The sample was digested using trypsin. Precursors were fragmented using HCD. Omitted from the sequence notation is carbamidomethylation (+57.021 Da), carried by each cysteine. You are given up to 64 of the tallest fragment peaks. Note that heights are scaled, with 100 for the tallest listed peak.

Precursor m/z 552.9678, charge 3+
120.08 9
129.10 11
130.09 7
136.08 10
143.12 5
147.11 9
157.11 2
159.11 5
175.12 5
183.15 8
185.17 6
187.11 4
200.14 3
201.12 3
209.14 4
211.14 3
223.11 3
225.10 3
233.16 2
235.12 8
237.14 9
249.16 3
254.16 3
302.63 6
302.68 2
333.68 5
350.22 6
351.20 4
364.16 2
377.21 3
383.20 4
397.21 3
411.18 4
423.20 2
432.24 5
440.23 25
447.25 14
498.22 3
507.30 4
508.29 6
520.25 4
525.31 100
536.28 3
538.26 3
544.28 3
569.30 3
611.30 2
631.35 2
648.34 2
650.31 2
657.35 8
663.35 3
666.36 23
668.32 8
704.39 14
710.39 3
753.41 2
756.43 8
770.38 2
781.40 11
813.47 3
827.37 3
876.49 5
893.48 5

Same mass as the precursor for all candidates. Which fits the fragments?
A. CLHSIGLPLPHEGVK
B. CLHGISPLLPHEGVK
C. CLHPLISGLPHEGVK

A; CLHSIGLPLPHEGVK. How many b and y ions match? 11 for A, 7 for B and 6 for C.

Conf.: 99%
What each peak is: 129.10 [y1-H2O+], 130.09 [y1-NH3+], 147.11 [y1+], 333.68 [y6++], 364.16 [int PHE], 411.18 [b3+], 423.20 [int HEGV], 432.24 [y4+], 498.22 [b4+], 520.25 [int PHEGV], 569.30 [y5+], 611.30 [b5+], 648.34 [y6-H2O+], 650.31 [b6-H2O+], 666.36 [y6+], 668.32 [b6+], 753.41 [a7+], 781.40 [b7+], 876.49 [y8+]
Probable second peptide in the scan: IVHVIFSYK, 2+, precursor 553.33. Ions: 350.22 [b3+], 397.21 [y3+], 756.43 [y6+], 893.48 [y7+]